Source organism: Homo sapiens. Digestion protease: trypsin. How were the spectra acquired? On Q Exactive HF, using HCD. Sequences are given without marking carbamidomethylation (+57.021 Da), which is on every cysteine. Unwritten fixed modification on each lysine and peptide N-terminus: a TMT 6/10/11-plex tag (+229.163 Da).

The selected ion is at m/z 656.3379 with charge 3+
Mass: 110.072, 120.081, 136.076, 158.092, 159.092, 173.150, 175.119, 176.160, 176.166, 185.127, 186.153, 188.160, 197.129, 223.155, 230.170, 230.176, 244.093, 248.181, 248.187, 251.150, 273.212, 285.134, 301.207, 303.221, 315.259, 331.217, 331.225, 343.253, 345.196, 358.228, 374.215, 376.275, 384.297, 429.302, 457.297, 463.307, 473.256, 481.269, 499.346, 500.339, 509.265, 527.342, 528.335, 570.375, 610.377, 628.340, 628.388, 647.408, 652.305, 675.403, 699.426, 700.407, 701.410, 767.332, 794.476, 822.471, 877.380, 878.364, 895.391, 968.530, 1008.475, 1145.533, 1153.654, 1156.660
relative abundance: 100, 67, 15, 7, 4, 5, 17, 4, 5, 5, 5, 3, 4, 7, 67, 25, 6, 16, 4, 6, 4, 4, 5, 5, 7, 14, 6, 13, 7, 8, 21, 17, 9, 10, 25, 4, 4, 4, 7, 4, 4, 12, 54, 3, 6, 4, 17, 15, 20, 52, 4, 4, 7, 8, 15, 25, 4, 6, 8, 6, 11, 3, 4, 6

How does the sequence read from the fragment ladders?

Precursor m/z 656.3379 at 3+ works out to 1965.992 Da neutral mass.

y ions, from the C-terminus, starting at water plus a proton (19.018):
y1 175.119: +156.101 = R
y3 374.215: +199.096 = a gap that may be A + Q (this step gives no order)
y5 652.305: +278.090 = a gap that may be D + Y, or F + M, or M + M(+15.99) (this step gives no order)
y6 767.332: +115.027 = D
y7 895.391: +128.059 = Q
y8 1008.475: +113.084 = L/I
y9 1145.533: +137.058 = H
Remaining mass between the last y ion and MH+: 821.47 = a stretch that the mass alone does not identify

b ladder from the N-terminus, baseline proton = 1.007:
b1 301.207: +300.200 = A with the terminal +229.16
b2 358.228: +57.021 = G
b3 457.297: +99.069 = V
b4 528.335: +71.038 = A
b5 675.403: +147.068 = F
b6 822.471: +147.068 = F

Together the steps give AGVAFFHLQD(278.090 Da)(199.096 Da)R, with each open stretch written as its mass. Leu and Ile weigh the same, so both are written L.

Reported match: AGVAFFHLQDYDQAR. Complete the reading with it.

278.090 Da is YD, whose residues add up to 278.090.
199.096 Da is QA, whose residues add up to 199.096.
The peptide's calculated mass is 1965.990 Da.

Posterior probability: 0.99
What each peak is:
- 110.072: imm(H)
- 120.081: imm(F)
- 136.076: imm(Y)
- 158.092: y1-NH3
- 175.119: y1
- 223.155: HL-CO internal
- 230.170: intact tag
- 244.093: QD internal
- 251.150: HL internal
- 273.212: a1
- 285.134: FH internal
- 301.207: b1
- 358.228: b2
- 374.215: y3
- 429.302: a3
- 457.297: b3
- 500.339: a4
- 528.335: b4
- 647.408: a5
- 652.305: y5
- 675.403: b5
- 767.332: y6
- 794.476: a6
- 822.471: b6
- 877.380: y7-H2O
- 878.364: y7-NH3
- 895.391: y7
- 1008.475: y8
- 1145.533: y9